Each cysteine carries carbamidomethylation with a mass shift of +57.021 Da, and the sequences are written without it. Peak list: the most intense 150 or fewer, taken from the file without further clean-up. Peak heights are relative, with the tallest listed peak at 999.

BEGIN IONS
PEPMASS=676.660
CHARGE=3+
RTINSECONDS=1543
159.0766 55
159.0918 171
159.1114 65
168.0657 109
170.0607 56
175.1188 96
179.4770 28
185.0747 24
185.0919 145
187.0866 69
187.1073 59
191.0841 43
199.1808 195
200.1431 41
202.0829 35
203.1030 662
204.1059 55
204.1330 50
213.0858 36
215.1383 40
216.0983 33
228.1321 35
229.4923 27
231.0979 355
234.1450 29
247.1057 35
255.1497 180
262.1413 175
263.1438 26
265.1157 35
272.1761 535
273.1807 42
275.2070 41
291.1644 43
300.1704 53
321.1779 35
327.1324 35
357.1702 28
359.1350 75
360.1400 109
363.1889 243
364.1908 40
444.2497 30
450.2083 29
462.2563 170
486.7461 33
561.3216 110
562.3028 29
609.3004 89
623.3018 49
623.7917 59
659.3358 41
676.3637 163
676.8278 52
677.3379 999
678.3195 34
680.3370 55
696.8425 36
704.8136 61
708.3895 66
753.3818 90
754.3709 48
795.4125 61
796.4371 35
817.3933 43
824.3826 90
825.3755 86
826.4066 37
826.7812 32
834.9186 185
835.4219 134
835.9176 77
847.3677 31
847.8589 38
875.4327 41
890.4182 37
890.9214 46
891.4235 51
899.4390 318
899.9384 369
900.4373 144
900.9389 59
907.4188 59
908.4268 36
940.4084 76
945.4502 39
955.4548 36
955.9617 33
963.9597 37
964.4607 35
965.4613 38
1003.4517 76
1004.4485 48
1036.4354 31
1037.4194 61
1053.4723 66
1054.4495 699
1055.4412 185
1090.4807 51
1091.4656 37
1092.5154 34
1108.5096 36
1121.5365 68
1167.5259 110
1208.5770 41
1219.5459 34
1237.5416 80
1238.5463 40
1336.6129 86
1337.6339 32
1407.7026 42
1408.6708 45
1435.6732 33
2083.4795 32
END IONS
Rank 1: TEEYIRDPNDSFVVTDK (very high, 99%)
Elemental formula: C88H134N22O33
Calculated mass: 2026.9484 Da
Backbone bonds with an ion: 11 of 16
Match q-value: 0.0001
Order taken from the database: R6-D7, P8-S11, D16-K17
Annotation:
y2	262.1413
y3	363.1889
y4	462.2563
y5	561.3216
y6	708.3895
y10	1121.5365
y12²⁺	696.8425
y13²⁺	753.3818
y14²⁺	834.9186
y15²⁺	899.4390
y16²⁺	963.9597
b2	231.0979
b3	360.1400
b7	907.4188
y4-H2O	444.2497
y11-NH3	1219.5459
y14-NH3²⁺	826.4066
y15-NH3²⁺	890.9214
y16-NH3²⁺	955.4548
b2-H2O	213.0858
b14-H2O²⁺	824.3826
a2	203.1030
internal-DPN	327.1324
internal-EYIR	562.3028
a2 iso1	204.1059
y2 iso1	263.1438
y3 iso1	364.1908
y14²⁺ iso1	835.4219
y14²⁺ iso2	835.9176
y15-NH3²⁺ iso1	891.4235
y15²⁺ iso1	899.9384
y15²⁺ iso2	900.4373
y15²⁺ iso3	900.9389
b7 iso1	908.4268
y16-NH3²⁺ iso1	955.9617
y16²⁺ iso1	964.4607

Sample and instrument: Recorded for this sample: organism: Plasmodium falciparum; strain: NF54; extract: streptavidin pull-down of biotinylated proteins; method: nanoLC-MS/MS Orbitrap Exploris 480 DDA positive mode. The peptides result from digestion with trypsin. MS/MS fragmentation: HCD.